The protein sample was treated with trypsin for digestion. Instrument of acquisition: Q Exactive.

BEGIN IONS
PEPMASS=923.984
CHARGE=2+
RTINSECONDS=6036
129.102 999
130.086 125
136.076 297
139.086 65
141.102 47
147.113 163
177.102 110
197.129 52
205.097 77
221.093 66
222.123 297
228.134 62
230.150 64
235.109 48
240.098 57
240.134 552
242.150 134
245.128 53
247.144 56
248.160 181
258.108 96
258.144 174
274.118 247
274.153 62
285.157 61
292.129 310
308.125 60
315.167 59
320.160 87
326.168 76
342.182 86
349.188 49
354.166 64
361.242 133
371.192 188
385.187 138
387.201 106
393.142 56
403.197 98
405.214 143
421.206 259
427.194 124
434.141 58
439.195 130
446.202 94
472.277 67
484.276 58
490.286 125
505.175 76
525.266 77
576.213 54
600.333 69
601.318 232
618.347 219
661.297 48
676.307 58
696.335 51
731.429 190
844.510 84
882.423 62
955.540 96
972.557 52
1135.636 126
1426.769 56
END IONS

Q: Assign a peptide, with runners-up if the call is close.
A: {"EKYGSFYQLIQELTK": 0.99}

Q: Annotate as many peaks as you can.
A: 129.102 is y1-H2O; 130.086 is y1-NH3; 136.076 is imm Y; 147.113 is y1; 221.093 is int. YG; 230.150 is a2; 235.109 is int. SF; 240.098 is int. QE-H2O; 240.134 is b2-H2O; 242.150 is int. QL; 248.160 is y2; 258.108 is int. QE; 258.144 is b2; 292.129 is int. YQ; 308.125 is int. YGS; 349.188 is int. KYG; 361.242 is y3; 371.192 is int. IQE; 403.197 is b3-H2O; 405.214 is int. YQL; 421.206 is b3; 439.195 is int. FYQ; 472.277 is y4-H2O; 484.276 is int. LIQE; 490.286 is y4; 600.333 is y5-H2O; 601.318 is y5-NH3; 618.347 is y5; 731.429 is y6; 844.510 is y7; 955.540 is y8-NH3; 972.557 is y8; 1135.636 is y9; 1426.769 is y12

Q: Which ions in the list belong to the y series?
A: y1, y2, y3, y4, y5, y6, y7, y8, y9 and y12.